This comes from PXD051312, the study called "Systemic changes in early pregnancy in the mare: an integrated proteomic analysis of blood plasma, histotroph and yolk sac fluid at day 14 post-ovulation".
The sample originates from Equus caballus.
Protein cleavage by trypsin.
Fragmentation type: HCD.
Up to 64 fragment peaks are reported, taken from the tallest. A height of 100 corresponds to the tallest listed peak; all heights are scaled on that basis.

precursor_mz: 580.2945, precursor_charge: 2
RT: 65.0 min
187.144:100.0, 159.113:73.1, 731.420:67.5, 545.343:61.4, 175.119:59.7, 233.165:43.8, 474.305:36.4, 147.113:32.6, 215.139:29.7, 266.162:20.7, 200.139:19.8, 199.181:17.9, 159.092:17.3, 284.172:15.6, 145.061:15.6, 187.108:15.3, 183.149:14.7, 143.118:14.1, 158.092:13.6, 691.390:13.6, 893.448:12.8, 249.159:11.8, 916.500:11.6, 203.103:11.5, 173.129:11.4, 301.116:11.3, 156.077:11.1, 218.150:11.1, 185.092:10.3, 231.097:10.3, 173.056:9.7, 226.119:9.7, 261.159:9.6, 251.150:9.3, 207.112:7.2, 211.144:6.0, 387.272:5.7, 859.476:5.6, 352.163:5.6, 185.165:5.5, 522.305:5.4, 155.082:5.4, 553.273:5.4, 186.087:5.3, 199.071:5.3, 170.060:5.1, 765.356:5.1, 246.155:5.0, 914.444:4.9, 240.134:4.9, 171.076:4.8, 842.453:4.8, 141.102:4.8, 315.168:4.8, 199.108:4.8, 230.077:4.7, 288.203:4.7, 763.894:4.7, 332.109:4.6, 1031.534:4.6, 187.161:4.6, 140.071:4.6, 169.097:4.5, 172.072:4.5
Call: QGDNRDSVIR
Reliability: 0.99
PTMs: none
Calculated monoisotopic mass: 1158.5741 Da
Cleavages seen: 6 of 9
Measured neutral mass: 1158.574 Da
Fragment matches:
m/z 175.12: y1
m/z 288.20: y2
m/z 387.27: y3
m/z 474.31: y4
m/z 859.48: y7
m/z 186.09: b2
m/z 301.12: b3
m/z 842.45: y7-NH3
m/z 158.09: a2